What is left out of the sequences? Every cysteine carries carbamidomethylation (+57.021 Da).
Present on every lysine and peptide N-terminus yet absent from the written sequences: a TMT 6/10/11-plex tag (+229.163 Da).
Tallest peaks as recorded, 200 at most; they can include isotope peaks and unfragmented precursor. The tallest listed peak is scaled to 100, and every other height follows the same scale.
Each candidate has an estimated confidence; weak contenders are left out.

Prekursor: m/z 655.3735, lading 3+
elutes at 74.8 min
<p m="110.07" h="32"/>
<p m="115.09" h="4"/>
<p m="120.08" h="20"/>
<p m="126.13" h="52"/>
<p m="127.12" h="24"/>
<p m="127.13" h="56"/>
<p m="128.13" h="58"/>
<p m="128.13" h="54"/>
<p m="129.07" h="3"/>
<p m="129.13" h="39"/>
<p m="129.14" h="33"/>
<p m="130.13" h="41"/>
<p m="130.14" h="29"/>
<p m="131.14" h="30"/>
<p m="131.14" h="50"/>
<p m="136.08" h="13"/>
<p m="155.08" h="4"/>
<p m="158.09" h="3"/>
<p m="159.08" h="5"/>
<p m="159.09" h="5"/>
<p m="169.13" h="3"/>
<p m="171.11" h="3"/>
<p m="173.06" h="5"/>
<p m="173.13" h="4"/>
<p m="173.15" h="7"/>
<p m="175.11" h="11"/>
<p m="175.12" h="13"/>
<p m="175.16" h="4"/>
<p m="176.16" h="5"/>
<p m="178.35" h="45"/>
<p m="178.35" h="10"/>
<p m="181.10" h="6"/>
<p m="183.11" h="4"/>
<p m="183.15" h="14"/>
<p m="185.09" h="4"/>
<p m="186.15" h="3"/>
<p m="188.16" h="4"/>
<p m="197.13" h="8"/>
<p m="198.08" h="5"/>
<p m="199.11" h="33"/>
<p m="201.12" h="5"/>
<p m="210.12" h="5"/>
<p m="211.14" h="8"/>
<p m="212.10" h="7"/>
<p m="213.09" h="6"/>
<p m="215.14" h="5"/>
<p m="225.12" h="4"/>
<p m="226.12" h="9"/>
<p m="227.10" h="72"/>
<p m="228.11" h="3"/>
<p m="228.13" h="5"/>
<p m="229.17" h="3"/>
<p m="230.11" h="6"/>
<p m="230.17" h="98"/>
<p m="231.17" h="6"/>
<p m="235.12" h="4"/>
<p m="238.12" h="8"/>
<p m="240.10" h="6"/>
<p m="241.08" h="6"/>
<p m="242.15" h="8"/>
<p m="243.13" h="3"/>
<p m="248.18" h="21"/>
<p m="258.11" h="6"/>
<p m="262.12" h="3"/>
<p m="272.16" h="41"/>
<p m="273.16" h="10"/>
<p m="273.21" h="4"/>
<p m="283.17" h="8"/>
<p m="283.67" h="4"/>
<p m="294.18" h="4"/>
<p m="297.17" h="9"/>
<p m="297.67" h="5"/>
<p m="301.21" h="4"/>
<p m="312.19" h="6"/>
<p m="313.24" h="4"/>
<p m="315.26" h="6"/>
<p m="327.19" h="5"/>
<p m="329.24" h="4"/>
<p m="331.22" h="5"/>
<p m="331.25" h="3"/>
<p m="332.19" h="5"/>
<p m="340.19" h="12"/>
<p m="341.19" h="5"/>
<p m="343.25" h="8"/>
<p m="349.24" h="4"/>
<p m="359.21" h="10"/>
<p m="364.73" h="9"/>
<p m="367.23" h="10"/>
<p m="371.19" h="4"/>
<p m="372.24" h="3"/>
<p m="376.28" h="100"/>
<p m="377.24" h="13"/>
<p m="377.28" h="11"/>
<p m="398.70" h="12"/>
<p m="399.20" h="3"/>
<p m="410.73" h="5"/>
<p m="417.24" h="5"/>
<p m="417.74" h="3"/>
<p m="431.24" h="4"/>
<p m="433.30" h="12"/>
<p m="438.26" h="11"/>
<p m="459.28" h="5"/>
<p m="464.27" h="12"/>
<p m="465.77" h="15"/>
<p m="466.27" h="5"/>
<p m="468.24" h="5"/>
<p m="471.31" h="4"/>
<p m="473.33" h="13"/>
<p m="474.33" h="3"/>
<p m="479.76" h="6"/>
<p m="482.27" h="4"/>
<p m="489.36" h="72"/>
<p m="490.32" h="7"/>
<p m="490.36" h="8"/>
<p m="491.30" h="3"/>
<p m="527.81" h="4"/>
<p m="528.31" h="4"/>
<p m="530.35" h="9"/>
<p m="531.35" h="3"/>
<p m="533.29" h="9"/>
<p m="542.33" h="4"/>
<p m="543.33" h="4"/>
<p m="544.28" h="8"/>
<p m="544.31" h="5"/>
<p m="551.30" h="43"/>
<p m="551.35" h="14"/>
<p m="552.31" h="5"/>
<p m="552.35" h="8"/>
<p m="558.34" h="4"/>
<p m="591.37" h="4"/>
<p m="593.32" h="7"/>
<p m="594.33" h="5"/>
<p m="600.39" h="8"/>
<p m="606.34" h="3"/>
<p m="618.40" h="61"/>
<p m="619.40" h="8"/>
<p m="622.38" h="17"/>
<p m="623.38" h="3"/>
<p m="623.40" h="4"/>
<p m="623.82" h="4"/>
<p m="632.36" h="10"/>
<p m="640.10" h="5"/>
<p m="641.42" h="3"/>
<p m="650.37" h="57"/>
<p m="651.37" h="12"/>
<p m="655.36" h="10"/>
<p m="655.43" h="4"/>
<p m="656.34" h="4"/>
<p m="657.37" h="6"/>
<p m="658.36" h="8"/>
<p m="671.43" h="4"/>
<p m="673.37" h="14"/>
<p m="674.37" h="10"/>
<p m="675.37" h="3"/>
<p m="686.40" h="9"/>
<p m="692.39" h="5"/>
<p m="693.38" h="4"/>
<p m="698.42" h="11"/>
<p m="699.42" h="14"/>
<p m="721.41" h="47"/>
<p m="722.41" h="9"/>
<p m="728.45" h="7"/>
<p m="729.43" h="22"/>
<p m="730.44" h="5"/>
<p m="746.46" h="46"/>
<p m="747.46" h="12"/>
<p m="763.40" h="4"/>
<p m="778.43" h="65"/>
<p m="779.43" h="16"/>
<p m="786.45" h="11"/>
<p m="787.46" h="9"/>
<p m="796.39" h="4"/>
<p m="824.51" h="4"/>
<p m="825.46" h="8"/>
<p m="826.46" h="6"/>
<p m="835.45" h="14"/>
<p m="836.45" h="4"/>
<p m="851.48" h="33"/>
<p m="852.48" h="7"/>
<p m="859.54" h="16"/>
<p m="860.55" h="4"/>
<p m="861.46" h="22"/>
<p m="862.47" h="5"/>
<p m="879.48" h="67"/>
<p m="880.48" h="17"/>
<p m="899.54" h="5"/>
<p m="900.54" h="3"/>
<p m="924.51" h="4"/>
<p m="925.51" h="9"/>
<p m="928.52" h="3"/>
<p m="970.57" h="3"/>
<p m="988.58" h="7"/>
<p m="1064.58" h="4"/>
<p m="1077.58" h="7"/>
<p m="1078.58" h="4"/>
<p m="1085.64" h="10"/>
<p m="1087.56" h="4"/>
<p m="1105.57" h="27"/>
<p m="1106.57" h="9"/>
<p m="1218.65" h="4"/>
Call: FSSVAGTPEIQELK
ID confidence: very strong
Elemental formula: C83[13C]8H148N18[15N]2O27 | Precursor error: -2.3 ppm | Matched intensity: 67% | Cleavages seen: 13 of 13 | Organism: Homo sapiens | Precursor neutral mass: 1963.099 Da
Explained peaks: 376.28 y1+; 230.17 whole tag; 227.10 internal PE; 489.36 y2+; 879.48 b7+; 778.43 b6+; 618.40 y3+; 128.13 tag reporter; 650.37 b4+; 127.13 tag reporter; 128.13 tag reporter; 126.13 tag reporter; 131.14 tag reporter; 721.41 b5+; 746.46 y4+; 551.30 b3+; 130.13 tag reporter; 129.13 tag reporter; 199.11 internal TP; 851.48 a7+; 129.14 tag reporter; 131.14 tag reporter; 130.14 tag reporter; 1105.57 b9+; 127.12 tag reporter; 729.43 y4-NH3+; 861.46 b7-H2O+; 120.08 F immonium; 880.48 b7+ isotope; 622.38 a4+; 779.43 b6+ isotope; 859.54 y5+; 377.24 b1+; 340.19 internal PEI; 651.37 b4+ isotope; 747.46 y4+ isotope; 464.27 b2+; 377.28 y1+ isotope; 1085.64 y7+; 632.36 b4-H2O+; 722.41 b5+ isotope; 533.29 b3-H2O+; 364.73 y4-H2O++; 1106.57 b9+ isotope; 619.40 y3+ isotope; 600.39 y3-H2O+; 490.36 y2+ isotope; 242.15 internal IQ; 212.10 internal AGT-H2O; 1077.58 a9+; 728.45 y4-H2O+; 852.48 a7+ isotope; 988.58 y6+; 231.17 whole tag isotope; 258.11 internal QE; 181.10 internal TP-H2O; 230.11 internal AGT; 240.10 internal QE-H2O; 862.47 b7-H2O+ isotope; 552.31 b3+ isotope; 341.19 internal PEI isotope; 159.08 internal GT; 730.44 y4-NH3+ isotope; 215.14 internal EI-CO; 468.24 internal PEIQ; 228.13 internal VAG; 371.19 internal EIQ; 860.55 y5+ isotope; 225.12 internal EI-H2O; 1218.65 b10+; 1087.56 b9-H2O+; 1078.58 a9+ isotope; 349.24 a1+; 623.38 a4+ isotope; 970.57 y6-H2O+; 228.11 internal PE isotope; 243.13 internal EI; 129.07 internal AG; 171.11 internal VA

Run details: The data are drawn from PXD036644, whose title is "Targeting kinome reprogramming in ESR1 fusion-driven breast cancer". The study's record names Homo sapiens and Mus musculus. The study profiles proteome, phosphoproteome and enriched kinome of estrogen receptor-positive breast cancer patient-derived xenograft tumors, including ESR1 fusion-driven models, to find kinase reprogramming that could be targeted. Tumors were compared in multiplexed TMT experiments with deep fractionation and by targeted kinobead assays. Sample details: material: patient-derived xenograft tumor; clinical group: ER-positive breast cancer; fraction: 05. enzyme=trypsin. Fragmentation: HCD; instrument: LTQ Orbitrap.